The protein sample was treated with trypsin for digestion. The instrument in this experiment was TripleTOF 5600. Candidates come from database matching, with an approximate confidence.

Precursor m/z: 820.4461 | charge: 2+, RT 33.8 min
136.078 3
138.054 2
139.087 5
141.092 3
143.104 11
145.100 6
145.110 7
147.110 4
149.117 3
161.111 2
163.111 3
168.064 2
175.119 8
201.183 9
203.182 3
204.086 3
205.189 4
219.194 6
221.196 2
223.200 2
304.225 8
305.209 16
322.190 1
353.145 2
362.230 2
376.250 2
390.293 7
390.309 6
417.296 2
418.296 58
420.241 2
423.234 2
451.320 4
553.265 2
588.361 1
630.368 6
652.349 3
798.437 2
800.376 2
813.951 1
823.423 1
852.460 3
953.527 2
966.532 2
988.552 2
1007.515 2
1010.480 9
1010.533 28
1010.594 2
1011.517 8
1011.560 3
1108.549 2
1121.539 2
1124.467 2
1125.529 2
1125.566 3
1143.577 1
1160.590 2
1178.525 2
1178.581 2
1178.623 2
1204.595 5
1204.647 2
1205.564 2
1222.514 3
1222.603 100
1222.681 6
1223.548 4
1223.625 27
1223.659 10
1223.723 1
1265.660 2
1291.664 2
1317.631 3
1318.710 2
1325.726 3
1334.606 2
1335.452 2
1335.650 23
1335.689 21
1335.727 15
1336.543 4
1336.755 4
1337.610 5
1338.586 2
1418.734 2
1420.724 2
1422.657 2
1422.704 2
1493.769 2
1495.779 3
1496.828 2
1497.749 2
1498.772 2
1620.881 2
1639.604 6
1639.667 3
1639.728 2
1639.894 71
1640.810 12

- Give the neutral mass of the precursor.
  With 1.00728 as the proton mass, (m/z − 1.00728) × 2 = 1638.878 Da.

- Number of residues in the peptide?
  Residues: 12.

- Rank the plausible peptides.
  [+304.2054]-LPDGTSLTQTFR
Reliability: 0.99

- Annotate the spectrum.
  y1+ = 175.119, y2+ = 322.190, y3+ = 423.234, y5+ = 652.349, y7+ = 852.460, y9+ = 1010.533, y10+ = 1125.566, y11+ = 1222.603, b1+ = 418.296, b3+ = 630.368, b7+ = 988.552, b10+ = 1318.710, y10-NH3+ = 1108.549, y11-H2O+ = 1204.595, y11-NH3+ = 1205.564, a1+ = 390.309, precursor+ = 1639.894

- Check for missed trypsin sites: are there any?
  Missed cleavages: none.

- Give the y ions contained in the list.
  y1, y2, y3, y5, y7, y9, y10 and y11.

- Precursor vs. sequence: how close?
  m/z (calc) = 820.4515; error = -6.5 ppm.

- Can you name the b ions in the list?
  b1, b3, b7 and b10.